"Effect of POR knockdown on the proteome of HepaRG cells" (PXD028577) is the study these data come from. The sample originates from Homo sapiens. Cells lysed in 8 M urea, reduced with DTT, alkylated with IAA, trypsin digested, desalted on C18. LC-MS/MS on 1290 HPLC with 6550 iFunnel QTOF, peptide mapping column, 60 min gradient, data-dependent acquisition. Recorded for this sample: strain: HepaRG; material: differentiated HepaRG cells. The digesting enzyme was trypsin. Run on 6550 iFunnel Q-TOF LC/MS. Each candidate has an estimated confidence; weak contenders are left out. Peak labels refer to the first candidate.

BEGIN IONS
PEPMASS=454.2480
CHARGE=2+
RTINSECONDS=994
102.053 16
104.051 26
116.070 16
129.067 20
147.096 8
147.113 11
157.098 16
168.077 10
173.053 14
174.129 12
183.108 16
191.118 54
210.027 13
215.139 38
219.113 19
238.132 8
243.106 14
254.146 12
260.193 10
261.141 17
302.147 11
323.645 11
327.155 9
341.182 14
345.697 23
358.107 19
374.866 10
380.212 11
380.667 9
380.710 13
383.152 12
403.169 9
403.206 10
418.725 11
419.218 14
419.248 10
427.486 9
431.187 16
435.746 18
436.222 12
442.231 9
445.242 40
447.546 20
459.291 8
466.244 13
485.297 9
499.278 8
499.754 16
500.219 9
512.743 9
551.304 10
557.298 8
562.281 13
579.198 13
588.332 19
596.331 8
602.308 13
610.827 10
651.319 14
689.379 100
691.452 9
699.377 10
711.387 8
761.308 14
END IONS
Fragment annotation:
y1: 147.113
y4: 459.291
y5: 588.332
y6: 689.379
y7++: 418.725
b2: 219.113
b5: 562.281
b3-H2O: 302.147
b4-H2O: 431.187
a2: 191.118
p-H2O++: 445.242
E immonium: 102.053
Putative peptide: AFTELQAK, 0.99
Modifications: none | Mass error: +0.4 ppm | Matched intensity: 32% | Bond coverage: 6 of 7 | Protein match: Prefoldin subunit 1 (PFDN1, O60925) | Residues: 12-19 | Protein's organism: Homo sapiens